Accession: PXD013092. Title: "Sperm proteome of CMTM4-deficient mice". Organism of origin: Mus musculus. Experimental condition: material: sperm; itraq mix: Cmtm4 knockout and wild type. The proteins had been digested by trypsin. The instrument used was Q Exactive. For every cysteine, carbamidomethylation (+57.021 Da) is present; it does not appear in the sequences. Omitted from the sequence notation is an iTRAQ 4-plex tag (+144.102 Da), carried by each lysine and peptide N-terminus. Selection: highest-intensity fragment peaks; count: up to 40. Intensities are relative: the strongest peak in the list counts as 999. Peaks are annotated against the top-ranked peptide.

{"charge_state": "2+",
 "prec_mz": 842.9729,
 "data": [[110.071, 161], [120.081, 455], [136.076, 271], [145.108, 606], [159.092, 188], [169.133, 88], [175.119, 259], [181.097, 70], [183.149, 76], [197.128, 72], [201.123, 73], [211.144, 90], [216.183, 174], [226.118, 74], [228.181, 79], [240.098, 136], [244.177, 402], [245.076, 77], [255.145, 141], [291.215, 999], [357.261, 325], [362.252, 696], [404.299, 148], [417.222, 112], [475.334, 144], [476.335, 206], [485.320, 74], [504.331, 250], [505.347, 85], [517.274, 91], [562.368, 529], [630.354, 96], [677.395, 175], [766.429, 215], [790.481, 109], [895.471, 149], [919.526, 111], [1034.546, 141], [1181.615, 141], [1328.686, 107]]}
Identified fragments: {"y1": 291.215, "y2": 362.252, "y3": 475.334, "y4": 562.368, "y5": 677.395, "y6": 790.481, "y7": 919.526, "y8": 1034.546, "y9": 1181.615, "y10": 1328.686, "b1": 244.177, "b2": 357.261, "b3": 504.331, "b5": 766.429, "b6": 895.471, "a1": 216.183, "a3": 476.335, "int. SI": 201.123, "int. DE": 245.076, "imm(F)": 120.081, "whole tag": 145.108}
Sequences that fit:
#1 VLFFDELDSIAK (near certain)
Mods: only the fixed ones; Calculated monoisotopic mass: 1683.9327 Da; Mass error: -0.9 ppm; Matched intensity: 72%; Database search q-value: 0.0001; Protein match: Transitional endoplasmic reticulum ATPase (Vcp, Q01853); Residues: 573-584; Taxon: Mus musculus; Cleavage: one end was not made by the enzyme; Residues the ladder does not order: none